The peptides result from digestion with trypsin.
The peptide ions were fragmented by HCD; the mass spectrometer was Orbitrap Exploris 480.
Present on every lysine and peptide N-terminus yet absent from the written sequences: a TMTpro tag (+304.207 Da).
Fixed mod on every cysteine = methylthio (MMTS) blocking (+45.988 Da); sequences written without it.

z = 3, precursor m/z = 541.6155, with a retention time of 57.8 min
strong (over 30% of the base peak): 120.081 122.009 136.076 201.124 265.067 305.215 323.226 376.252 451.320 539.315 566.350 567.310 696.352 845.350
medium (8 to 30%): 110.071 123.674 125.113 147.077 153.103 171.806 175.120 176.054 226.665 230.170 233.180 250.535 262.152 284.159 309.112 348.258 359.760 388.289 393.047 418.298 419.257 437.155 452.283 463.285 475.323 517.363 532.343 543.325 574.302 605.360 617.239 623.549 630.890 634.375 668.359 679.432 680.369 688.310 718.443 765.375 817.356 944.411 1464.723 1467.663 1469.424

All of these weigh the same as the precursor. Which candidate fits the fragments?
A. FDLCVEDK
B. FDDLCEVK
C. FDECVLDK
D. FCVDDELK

C (FDECVLDK). b and y ions with a match: 4 for A, 5 for B, 8 for C and 2 for D.

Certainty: confident
Peak identities:
451.320  y1
566.350  y2
679.432  y3
452.283  b1
567.310  b2
696.352  b3
845.350  b4
944.411  b5
539.315  a2
668.359  a3
817.356  a4
120.081  imm F
305.215  intact tag